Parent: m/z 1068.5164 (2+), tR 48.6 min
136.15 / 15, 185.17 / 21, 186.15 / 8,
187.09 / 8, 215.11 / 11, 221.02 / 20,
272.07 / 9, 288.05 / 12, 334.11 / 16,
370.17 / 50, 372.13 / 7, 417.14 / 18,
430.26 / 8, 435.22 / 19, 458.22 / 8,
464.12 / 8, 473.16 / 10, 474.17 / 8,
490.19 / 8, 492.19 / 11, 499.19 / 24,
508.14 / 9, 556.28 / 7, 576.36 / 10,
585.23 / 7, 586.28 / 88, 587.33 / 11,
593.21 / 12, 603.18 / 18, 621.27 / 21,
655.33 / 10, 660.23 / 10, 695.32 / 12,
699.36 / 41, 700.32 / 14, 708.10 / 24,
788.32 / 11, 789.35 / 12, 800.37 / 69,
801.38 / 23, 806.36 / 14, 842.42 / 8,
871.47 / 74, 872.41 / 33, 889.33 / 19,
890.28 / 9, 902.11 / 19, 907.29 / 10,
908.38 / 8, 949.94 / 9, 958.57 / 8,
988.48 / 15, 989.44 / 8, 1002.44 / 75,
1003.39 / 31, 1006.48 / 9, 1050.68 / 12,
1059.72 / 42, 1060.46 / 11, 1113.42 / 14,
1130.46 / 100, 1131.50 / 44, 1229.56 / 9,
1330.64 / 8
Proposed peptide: YGLTGEGQTVQMATLSEGQR(+10)
Reliability: secure, 99%
PTMs: a heavy SILAC label on R20; Molecular formula: C82[13C]6H144N22[15N]4O33S; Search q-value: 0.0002; Order not shown by the fragments: Y1-G2, G7-Q8, G18-Q19
Peak annotations:
y(1) 185.17
b(2) 221.02
b(3) 334.11
y(3) 370.17
b(4)-H2O 417.14
b(4) 435.22
a(5) 464.12
b(5) 492.19
y(4) 499.19
y(5) 586.28
y(5)+i 587.33
a(6) 593.21
b(6)-H2O 603.18
b(6) 621.27
b(7)-H2O 660.23
y(6) 699.36
y(6)+i 700.32
b(8)-H2O 788.32
b(8)-NH3 789.35
y(7) 800.37
y(7)+i 801.38
b(8) 806.36
y(8) 871.47
y(8)+i 872.41
b(9)-H2O 889.33
y(17)(2+) 902.11
b(9) 907.29
y(18)(2+) 958.57
b(10)-H2O 988.48
y(9) 1002.44
y(9)+i 1003.39
b(10) 1006.48
precursor-H2O(2+) 1059.72
y(10) 1130.46
y(10)+i 1131.50
y(11) 1229.56
y(12) 1330.64

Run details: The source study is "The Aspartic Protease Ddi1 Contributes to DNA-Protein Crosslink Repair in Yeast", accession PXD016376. Species sampled: Saccharomyces cerevisiae. The study asks whether the conserved aspartic protease Ddi1 helps repair DNA-protein crosslinks in budding yeast. Chromatin from yeast lacking WSS1 and DDI1, complemented with either wild-type DDI1 or the protease-dead ddi1-D220A and treated with hydroxyurea, was compared by SILAC proteomics. Experimental condition: material: chromatin fraction. Digestion enzyme: trypsin. The measurements used Orbitrap Fusion as the mass spectrometer and HCD for fragmentation. Low-resolution MS/MS; allow 0.5 m/z on fragment masses.